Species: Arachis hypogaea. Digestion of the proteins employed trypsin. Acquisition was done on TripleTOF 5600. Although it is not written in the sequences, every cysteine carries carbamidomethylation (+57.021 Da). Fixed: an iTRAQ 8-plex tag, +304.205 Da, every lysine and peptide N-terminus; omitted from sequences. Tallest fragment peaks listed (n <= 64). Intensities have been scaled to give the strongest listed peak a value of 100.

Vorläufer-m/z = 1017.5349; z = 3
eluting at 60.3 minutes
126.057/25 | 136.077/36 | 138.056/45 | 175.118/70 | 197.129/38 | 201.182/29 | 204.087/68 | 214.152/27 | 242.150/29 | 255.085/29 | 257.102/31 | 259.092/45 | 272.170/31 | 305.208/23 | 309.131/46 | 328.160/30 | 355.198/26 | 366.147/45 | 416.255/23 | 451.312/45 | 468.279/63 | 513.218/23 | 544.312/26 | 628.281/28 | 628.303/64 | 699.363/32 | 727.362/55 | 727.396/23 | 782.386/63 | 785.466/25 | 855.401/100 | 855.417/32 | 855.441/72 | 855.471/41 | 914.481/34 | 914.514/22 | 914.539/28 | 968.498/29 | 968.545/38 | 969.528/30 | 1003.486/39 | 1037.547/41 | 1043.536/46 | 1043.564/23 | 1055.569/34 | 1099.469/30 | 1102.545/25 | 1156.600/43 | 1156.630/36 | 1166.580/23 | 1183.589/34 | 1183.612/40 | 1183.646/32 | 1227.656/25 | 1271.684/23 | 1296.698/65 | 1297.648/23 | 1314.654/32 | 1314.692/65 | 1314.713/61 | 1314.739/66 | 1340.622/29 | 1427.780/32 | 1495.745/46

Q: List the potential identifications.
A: YCVQLSQIQAQISALEEQLQQIR (prob. 0.99)

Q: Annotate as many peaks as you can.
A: {"b4": 855.44, "y1": 175.12, "b8": 1296.70, "y11": 1314.69, "b2": 628.30, "b1": 468.28, "b3": 727.36, "y8": 1043.54, "b6-H2O": 1037.55, "b7": 1183.61, "imm. Y": 136.08, "y9": 1156.63, "b6": 1055.57, "y12": 1427.78, "int. QAQ": 328.16, "b5": 968.50, "y4": 544.31, "y6": 785.47, "y10": 1227.66, "y3": 416.26, "b7-NH3": 1166.58, "y7": 914.51}

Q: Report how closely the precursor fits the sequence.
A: The calculated m/z comes out at 1017.5464, for an error of -11.3 ppm.

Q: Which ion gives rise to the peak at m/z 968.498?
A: mz=968.498; ion=b5; description=the first 5 residues (YCVQL), charge 1+

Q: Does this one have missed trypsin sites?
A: The peptide contains none.

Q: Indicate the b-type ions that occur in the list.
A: b1, b2, b3, b4, b5, b6, b7 and b8.